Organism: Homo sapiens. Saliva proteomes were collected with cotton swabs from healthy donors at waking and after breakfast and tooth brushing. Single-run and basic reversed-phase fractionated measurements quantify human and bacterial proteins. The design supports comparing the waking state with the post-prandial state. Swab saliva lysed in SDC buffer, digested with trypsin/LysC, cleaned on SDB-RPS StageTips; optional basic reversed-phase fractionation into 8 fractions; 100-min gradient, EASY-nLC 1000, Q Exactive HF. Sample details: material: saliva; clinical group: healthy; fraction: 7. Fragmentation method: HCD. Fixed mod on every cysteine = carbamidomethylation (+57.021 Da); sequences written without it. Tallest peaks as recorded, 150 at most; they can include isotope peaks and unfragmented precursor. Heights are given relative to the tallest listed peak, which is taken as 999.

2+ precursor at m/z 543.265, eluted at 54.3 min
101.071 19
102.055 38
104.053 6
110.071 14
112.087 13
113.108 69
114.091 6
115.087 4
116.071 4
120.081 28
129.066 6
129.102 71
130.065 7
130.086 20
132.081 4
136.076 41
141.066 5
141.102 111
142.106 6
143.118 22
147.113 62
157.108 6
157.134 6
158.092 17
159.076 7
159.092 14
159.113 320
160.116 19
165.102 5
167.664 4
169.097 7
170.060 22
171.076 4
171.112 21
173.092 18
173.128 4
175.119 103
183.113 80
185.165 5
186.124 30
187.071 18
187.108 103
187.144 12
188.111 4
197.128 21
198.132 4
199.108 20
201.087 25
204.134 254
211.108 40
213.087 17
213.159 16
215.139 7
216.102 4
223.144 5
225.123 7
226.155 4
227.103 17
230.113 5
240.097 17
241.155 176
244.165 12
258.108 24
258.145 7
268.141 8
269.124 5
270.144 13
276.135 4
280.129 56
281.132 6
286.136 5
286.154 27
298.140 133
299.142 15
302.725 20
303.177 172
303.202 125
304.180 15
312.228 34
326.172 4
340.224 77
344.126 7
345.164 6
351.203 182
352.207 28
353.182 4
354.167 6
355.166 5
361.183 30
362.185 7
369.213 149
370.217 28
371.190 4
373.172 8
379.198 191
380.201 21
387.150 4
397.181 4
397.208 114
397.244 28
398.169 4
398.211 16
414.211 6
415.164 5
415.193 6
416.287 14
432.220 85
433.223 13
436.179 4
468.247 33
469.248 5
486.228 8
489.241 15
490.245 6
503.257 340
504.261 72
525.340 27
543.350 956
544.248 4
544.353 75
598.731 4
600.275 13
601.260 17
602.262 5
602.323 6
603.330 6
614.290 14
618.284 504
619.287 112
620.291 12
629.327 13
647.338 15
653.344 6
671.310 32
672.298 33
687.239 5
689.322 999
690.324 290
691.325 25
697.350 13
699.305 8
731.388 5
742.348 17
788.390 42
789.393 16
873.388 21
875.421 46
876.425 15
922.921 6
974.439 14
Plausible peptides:
- [Gln->pyro-Glu]-QVSVADAEQR 0.99
Calculated mass: 1084.5149 Da
Matched intensity: 61%
Bonds covered: 8 of 9
From protein: Keratin, type II cytoskeletal 4 (KRT4, P19013)
Order not fixed by the main ion series: Q1-V2
Explained peaks: y6 = 689.322, y5 = 618.284, y4 = 503.257, internal VS-CO = 159.113, y6 M+1 = 690.324, b4-H2O = 379.198, y2 = 303.177, a4 = 369.213, b3 = 298.140, b4 = 397.208, y5 M+1 = 619.287, y1 = 175.119, internal VS = 187.108, y3 = 432.220, a2 = 183.113, y4 M+1 = 504.261, b3-H2O = 280.129, y8 = 875.421, y7 = 788.390, b2 = 211.108, E immonium = 102.055, b5 = 468.247, y6-NH3 = 672.298, y6-H2O = 671.310, a4 M+1 = 370.217, y2-NH3 = 286.154, internal AE = 201.087, y6 M+2 = 691.325, internal EQ = 258.108, internal VA-CO = 143.118, b4-H2O M+1 = 380.201, internal VA = 171.112, internal VS-CO M+1 = 160.116, Q immonium = 101.071, internal AE-CO = 173.092, internal AD = 187.071, y1-NH3 = 158.092, y5-NH3 = 601.260, internal EQ-H2O = 240.097, b4 M+1 = 398.211, y7 M+1 = 789.393, y8 M+1 = 876.425, y2 M+1 = 304.180, b3 M+1 = 299.142, y5-H2O = 600.275, y3 M+1 = 433.223, a3 = 270.144, R-NH3 immonium = 112.087, y5 M+2 = 620.291, internal SVAD = 373.172, y4-NH3 = 486.228, internal SVA = 258.145, internal AD-CO = 159.076, internal VS-H2O = 169.097, y6^2 = 345.164, y3-H2O = 414.211, y3-NH3 = 415.193, y1-H2O = 157.108, b3-H2O M+1 = 281.132, b5 M+1 = 469.248, internal EQ-CO = 230.113, y5-NH3 M+1 = 602.262, internal ADAE = 387.150, internal VS M+1 = 188.111